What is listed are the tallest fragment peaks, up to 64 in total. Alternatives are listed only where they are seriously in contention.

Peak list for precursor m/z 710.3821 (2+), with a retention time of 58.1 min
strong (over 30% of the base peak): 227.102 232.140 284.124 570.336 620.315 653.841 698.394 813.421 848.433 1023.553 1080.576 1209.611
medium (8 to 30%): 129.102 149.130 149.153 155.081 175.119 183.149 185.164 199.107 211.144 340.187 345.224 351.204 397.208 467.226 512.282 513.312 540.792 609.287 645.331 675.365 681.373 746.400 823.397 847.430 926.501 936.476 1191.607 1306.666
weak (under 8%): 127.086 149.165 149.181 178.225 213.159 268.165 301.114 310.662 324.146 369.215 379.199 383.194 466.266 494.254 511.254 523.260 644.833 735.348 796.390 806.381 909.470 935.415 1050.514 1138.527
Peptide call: IPEGPIDQGPAIGR, 99%
Chemical formula: C62H102N18O20
Theoretical neutral mass: 1418.7518 Da
Matched intensity: 71%
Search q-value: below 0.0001
Protein match: Alpha-(1,6)-fucosyltransferase (FUT8, Q9BYC5)
Species: Homo sapiens
Observed mass: 1418.750 Da
Stretches of unproven order: P10-A11
Explained peaks:
653.841 → y13^2+
1080.576 → y11
698.394 → y7
1209.611 → y12
813.421 → y8
1023.553 → y10
570.336 → y6
227.102 → int(PE)
284.124 → int(PEG)
232.140 → y2
199.107 → int(PE-28)
183.149 → a2
211.144 → b2
175.119 → y1
1306.666 → y13
513.312 → y5
512.282 → y10^2+
681.373 → y7-17
155.081 → int(GP)
397.208 → b4
1191.607 → y12-18
340.187 → b3
609.287 → int(PEGPID)
540.792 → y11^2+
645.331 → y13-17^2+
345.224 → y3
926.501 → y9
909.470 → y9-17
301.114 → int(DQG)
796.390 → y8-17
127.086 → int(GP-28)
268.165 → int(GPI)
383.194 → int(GPID)
511.254 → int(PIDQG)
379.199 → b4-18
644.833 → y13-18^2+
369.215 → a4
Probably mixed in: SELHIENLNM(+15.99)EADPGQYR [z=3] - b4 467.226, y4 523.260, y5 620.315, y7 806.381, b7 823.397, y8 935.415, b8 936.476, b9 1050.514

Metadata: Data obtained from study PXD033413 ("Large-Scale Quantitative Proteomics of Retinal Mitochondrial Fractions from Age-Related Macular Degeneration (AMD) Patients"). Taxonomy: Homo sapiens. Recorded for this sample: material: retinal pigment epithelium, organelle-enriched fraction; clinical group: no AMD (Minnesota Grading System stage 1). Proteins were digested with trypsin. Note that the instrument was Orbitrap Fusion Lumos.